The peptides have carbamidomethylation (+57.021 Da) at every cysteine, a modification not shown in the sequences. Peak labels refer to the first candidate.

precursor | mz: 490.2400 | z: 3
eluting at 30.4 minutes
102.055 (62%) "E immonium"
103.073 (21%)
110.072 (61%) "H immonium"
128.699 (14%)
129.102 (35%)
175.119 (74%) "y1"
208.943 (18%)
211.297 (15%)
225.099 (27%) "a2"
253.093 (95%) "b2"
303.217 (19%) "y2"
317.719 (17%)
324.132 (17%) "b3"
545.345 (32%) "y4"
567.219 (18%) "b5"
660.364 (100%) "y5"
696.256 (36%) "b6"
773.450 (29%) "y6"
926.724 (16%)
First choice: DHANEELDELKR - confident
Modified residues: none | Mass error: +1.9 ppm | From protein: Golgin subfamily B member 1 (GOLGB1, Q14789) | Species: Homo sapiens | Order not fixed by the main ion series: D1-H2, N4-E5, E9-L10

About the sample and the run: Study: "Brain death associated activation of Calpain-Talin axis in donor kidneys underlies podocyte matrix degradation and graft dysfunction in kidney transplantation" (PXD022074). Sample organism: Homo sapiens. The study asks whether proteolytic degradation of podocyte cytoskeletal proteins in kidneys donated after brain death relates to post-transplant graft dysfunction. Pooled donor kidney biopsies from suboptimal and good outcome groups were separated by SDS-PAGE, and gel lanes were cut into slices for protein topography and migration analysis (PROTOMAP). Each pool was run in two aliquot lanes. Sample conditions: run type: fraction series; material: kidney cortex biopsy, pooled; fraction: gel slice 03. Protein cleavage by trypsin. MS used: Q Exactive HF.